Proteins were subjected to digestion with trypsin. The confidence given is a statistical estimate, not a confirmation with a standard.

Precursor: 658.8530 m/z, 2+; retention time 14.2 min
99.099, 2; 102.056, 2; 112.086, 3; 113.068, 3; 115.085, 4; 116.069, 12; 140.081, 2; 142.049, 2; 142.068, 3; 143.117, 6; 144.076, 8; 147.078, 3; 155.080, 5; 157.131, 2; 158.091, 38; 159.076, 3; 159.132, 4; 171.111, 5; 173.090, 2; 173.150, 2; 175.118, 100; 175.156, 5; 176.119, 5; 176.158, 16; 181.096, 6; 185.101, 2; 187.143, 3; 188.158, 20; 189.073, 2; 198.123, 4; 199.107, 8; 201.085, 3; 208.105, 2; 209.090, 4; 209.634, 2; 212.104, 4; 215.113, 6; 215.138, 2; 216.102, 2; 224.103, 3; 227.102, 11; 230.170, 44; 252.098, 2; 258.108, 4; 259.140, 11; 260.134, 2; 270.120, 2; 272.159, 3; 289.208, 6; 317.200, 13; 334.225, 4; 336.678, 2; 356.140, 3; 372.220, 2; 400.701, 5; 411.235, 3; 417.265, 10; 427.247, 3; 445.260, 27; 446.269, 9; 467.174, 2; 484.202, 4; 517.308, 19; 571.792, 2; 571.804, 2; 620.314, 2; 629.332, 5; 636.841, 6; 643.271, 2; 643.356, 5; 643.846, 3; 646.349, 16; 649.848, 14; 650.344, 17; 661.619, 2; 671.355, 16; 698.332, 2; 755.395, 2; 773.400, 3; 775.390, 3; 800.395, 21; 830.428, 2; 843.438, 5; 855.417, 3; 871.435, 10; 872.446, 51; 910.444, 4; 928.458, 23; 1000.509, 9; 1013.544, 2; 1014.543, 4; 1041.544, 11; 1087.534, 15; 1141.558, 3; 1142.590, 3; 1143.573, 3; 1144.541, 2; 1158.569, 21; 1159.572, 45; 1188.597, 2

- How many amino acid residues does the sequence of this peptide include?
  10 residues long.

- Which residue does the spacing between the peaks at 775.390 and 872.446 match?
  Gap: 97.056 | Match: proline (P) | Residue mass: 97.053

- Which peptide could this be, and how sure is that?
  [+229.1629]-SQPEEAGLTR
ID confidence: high

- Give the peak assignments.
  - y1, 175.118
- y4, 446.269
- y5, 517.308
- y6, 646.349
- y7, 775.390
- y8, 872.446
- y9, 1000.509
- b1, 317.200
- b2, 445.260
- b4, 671.355
- b5, 800.395
- b6, 871.435
- b7, 928.458
- b8, 1041.544
- b9, 1142.590
- y1-NH3, 158.091
- y2-NH3, 259.140
- y3-NH3, 372.220
- y6-NH3, 629.332
- y8-NH3, 855.417
- b2-H2O, 427.247
- b7-H2O, 910.444
- a1, 289.208
- a2, 417.265
- a4, 643.356
- a6, 843.438
- a8, 1013.544
- precursor-H2O++, 649.848
- precursor-NH3++, 650.344
- int(GL-CO), 143.117
- int(GL), 171.111
- int(EA-CO), 173.090
- int(LT-CO), 187.143
- int(PE-CO), 199.107
- int(EA), 201.085
- int(PE-H2O), 209.090
- int(LT), 215.138
- int(PE), 227.102
- int(EAG), 258.108
- int(GLT), 272.159
- int(QPEE), 484.202
- imm(E), 102.056
- imm(R-NH3), 112.086
- tag ion, 230.170
- y1 iso1, 176.119

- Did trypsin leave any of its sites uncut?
  The peptide contains none.

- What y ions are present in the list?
  y1, y4, y5, y6, y7, y8 and y9.

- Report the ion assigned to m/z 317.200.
  m/z 317.200: b1, the first residue (S), charge 1+.

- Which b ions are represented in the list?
  b1, b2, b4, b5, b6, b7, b8 and b9.